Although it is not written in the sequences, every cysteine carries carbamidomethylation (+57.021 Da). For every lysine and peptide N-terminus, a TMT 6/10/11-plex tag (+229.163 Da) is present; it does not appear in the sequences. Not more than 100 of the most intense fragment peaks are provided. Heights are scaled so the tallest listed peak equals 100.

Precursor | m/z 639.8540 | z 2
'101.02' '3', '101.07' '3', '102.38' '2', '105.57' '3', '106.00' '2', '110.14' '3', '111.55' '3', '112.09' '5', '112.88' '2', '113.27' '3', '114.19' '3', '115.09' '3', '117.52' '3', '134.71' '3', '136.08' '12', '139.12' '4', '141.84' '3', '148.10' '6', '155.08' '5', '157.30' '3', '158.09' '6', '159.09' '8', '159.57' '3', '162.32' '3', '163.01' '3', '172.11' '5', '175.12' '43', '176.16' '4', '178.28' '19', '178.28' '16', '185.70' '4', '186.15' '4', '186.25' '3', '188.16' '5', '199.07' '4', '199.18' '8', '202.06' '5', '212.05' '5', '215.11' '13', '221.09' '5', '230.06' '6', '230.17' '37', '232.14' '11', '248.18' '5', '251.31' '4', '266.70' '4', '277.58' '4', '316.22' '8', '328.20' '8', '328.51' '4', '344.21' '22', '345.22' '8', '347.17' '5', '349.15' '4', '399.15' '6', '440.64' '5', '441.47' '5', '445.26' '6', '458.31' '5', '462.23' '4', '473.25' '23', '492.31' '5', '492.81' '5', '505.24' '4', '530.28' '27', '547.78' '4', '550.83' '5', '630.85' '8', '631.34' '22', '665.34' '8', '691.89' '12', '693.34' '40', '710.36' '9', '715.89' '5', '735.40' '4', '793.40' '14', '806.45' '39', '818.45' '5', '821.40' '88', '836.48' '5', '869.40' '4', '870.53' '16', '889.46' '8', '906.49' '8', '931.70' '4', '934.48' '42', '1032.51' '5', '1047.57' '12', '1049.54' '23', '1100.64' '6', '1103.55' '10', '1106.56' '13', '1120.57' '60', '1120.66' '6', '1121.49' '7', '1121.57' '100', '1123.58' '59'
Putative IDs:
  NEGYQLIGR, 99%
Monoisotopic mass: 1277.6931 Da | Mass error: +0.3 ppm | Intensity explained: 47% | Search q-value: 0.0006 | Source protein: Complement factor H (CFH, A0A8C0S2A6) | Measured neutral mass: 1277.693 Da | Termini: one end was not made by the enzyme | Residues the ladder does not order: none
Annotation:
y1	175.12
y2	232.14
y3	345.22
y4	458.31
y7	806.45
b1	344.21
b2	473.25
b3	530.28
b4	693.34
b5	821.40
b6	934.48
b7	1047.57
y1-17	158.09
y2-17	215.11
y3-17	328.20
a1	316.22
a2	445.26
a4	665.34
a5	793.40
a6	906.49
p-18^2	630.85
p-17^2	631.34
internal-GYQ	349.15
internal-GYQL	462.23
Imm-Q	101.07
Imm-R-17	112.09
Imm-Y	136.08
whole tag	230.17

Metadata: The study's record names Canis lupus familiaris and Angiostrongylus vasorum. Sample conditions: material: serum; health: healthy; tmt channels: Angiostrongylus vasorum ESP-treated and PBS control, 5 dogs each; extract: post-polymer N-terminal peptides (TAILS). Digestion: trypsin. Note that the data were acquired on Orbitrap Fusion Lumos with HCD fragmentation.